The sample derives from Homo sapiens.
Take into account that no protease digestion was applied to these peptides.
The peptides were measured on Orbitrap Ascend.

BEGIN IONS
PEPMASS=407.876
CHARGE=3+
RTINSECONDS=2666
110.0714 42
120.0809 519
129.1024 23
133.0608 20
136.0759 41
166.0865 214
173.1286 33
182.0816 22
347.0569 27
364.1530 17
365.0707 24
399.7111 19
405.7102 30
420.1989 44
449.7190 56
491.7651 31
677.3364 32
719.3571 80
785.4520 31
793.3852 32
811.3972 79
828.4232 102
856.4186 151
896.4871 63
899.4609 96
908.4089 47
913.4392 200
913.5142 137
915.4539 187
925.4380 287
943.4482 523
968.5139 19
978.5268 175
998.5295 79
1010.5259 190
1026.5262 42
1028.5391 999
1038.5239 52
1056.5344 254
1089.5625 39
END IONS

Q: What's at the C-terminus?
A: Phenylalanine (F).

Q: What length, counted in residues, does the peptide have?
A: Its length is 9 residues.

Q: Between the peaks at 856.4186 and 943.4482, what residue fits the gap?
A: The difference is 87.0296, which corresponds to serine (S), residue mass 87.0320.

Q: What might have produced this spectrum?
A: DQYRRHSLF
Confidence in the match: confident

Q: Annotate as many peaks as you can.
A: 110.07 imm. H, 120.08 imm. F, 136.08 imm. Y, 166.09 y1, 420.20 b6-17^2+, 719.36 b5, 828.42 a6, 856.42 b6, 915.45 a7, 925.44 b7-18, 943.45 b7, 978.53 y7, 1028.54 a8, 1038.52 b8-18, 1056.53 b8, 1089.56 y8-17

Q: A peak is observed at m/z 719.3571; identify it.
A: m/z 719.3571 = b5; the first 5 residues (DQYRR), charge 1+.

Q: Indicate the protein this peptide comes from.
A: Bifunctional 3'-5' exonuclease/ATP-dependent helicase WRN (WRN, Q14191), residues 996 to 1004.